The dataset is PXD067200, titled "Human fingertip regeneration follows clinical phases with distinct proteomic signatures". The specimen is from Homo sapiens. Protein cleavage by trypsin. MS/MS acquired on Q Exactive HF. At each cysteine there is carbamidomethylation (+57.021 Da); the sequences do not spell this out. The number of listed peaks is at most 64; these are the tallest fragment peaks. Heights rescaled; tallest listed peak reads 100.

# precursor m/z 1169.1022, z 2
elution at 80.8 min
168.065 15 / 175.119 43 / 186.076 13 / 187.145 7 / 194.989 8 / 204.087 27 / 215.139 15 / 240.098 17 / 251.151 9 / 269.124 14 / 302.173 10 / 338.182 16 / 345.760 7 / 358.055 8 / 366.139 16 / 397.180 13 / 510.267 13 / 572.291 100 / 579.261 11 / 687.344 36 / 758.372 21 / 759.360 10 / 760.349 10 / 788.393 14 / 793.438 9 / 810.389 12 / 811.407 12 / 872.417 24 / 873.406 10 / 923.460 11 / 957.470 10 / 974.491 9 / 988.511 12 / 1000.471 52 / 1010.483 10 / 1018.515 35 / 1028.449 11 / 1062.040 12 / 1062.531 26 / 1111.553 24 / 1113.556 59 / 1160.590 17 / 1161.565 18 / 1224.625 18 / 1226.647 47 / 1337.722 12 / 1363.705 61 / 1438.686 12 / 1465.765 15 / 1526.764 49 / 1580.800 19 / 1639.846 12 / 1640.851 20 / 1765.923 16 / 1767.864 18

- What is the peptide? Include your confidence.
  1. TLSPGNQLYHLIQNWPHYR 99%

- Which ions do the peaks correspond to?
  175.12 y1
187.15 a2
215.14 b2
251.15 int. HL
269.12 int. PGN
302.17 b3
338.18 y2
397.18 int. PGNQ
510.27 int. PGNQL
572.29 y4
758.37 y5
872.42 y6
923.46 b16-NH3++
957.47 b9-NH3
974.49 b9
1000.47 y7
1018.52 y16++
1062.04 y17++
1111.55 b10
1113.56 y8
1160.59 p-NH3++
1224.63 b11
1226.65 y9
1337.72 b12
1363.71 y10
1465.77 b13
1526.76 y11
1639.85 y12
1640.85 y12 isotope
1765.92 b15

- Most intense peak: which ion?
  m/z 572.291, ion y4, the last 4 residues (PHYR), charge 1+.

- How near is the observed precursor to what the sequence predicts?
  Calculated m/z: 1169.0980; error: +3.6 ppm.

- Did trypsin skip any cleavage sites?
  Count: 0.